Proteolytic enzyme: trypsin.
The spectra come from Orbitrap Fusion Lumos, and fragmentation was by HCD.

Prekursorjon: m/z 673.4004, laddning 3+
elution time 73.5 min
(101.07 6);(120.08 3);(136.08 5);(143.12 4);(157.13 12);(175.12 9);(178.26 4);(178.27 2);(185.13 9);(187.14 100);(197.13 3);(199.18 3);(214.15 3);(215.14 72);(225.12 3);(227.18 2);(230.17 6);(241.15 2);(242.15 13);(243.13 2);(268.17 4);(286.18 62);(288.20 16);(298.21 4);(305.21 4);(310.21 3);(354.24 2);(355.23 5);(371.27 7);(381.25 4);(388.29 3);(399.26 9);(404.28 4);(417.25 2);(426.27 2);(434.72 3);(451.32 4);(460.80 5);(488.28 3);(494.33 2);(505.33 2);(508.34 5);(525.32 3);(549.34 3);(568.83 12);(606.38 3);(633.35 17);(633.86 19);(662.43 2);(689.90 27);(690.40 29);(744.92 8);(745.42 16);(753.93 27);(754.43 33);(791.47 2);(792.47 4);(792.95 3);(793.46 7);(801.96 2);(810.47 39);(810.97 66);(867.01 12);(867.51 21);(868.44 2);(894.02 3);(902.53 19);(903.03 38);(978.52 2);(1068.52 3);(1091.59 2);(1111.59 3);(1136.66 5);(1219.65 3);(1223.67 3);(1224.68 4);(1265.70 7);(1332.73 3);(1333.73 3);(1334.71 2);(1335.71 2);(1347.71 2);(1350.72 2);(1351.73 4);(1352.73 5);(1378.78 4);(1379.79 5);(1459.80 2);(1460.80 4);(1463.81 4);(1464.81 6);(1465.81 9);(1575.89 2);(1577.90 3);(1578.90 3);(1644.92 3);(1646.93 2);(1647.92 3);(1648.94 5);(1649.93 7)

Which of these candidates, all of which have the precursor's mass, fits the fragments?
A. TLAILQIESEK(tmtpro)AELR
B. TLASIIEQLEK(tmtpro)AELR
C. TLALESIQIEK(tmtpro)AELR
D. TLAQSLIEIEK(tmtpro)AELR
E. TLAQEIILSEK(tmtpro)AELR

Choice A, TLAILQIESEK(tmtpro)AELR. Matched b and y fragment ions: 19 for A, 10 for B, 12 for C, 10 for D and 12 for E.

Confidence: very high, 99%
Peak annotations:
immonium Q 101.07
internal LA-CO 157.13
y1 175.12
internal LA 185.13
a2 187.14
b2-H2O 197.13
internal IL-CO 199.18
internal LQ-CO 214.15
b2 215.14
internal IE-H2O 225.12
internal IL 227.18
internal LQ 242.15
internal IE 243.13
b3-H2O 268.17
b3 286.18
y2 288.20
internal LAI 298.21
whole tag 305.21
internal ILQ 355.23
a4 371.27
b4-H2O 381.25
b4 399.26
y3 417.25
internal AILQ 426.27
y5++ 460.80
y4 488.28
b5-H2O 494.33
y6++ 525.32
y7++ 568.83
y8++ 633.35
y8++ iso1 633.86
y9++ 689.90
y9++ iso1 690.40
y10-H2O++ 744.92
y10-NH3++ 745.42
y10++ 753.93
y10++ iso1 754.43
b12-H2O++ 792.47
y11-NH3++ 801.96
y11++ 810.47
y11++ iso1 810.97
y12++ 867.01
y12++ iso1 867.51
y13-NH3++ 894.02
y13++ 902.53
y13++ iso1 903.03
y7 1136.66
y8 1265.70
y9 1378.78
y9 iso1 1379.79